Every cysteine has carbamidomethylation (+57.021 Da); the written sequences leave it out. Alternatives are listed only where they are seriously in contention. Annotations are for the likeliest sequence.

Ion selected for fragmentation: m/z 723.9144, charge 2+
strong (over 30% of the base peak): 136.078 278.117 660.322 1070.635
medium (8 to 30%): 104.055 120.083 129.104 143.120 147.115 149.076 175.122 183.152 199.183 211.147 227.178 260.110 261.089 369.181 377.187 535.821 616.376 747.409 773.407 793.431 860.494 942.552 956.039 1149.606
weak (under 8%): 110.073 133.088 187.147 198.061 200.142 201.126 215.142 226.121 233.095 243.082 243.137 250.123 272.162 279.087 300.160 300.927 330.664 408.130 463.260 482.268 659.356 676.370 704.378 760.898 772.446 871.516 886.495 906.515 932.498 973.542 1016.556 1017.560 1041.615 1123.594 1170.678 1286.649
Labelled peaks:
147.115	y1+ +K
463.260	y5+
676.370	y7+ +NV
747.409	y8+ +A
860.494	y9+ +I
1070.635	y11+ +PI
535.821	y11++
278.117	b2+ +YN
377.187	b3+ +V
129.104	y1-H2O+
260.110	b2-H2O+
261.089	b2-NH3+
250.123	a2+
136.078	immonium Y
Interpretation: YNVPIIANVAGSTK (prob. 0.99)
PTMs: none
Chemical formula: C65H107N17O20
Precursor error: +18.2 ppm
Bond coverage: 7 of 13
From protein: Dihydroorotate dehydrogenase (pyrD, A0AAW9K2G5)
Position in protein: 92-105
Organism: Carnobacterium maltaromaticum
Residues whose order the peaks leave open: Y1-N2, P4-I5, N8-V9, A10-T13
Probable co-eluting peptide: M[Oxidation]MEVAVLENLQR/2 at m/z 724.88, with y1+ 175.122, b2+ 279.087, b3+ 408.130, y5+ 659.356, y6+ 772.446, y7+ 871.516, y8+ 942.552, y9+ 1041.615

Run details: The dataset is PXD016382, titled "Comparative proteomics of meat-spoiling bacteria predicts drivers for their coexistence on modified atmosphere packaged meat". Recorded for this sample: material: bacterial cells; medium: meat simulation medium; time: exponential growth phase. The protease used was trypsin. Peptides were fragmented with HCD and the spectra were recorded on Q Exactive HF-X.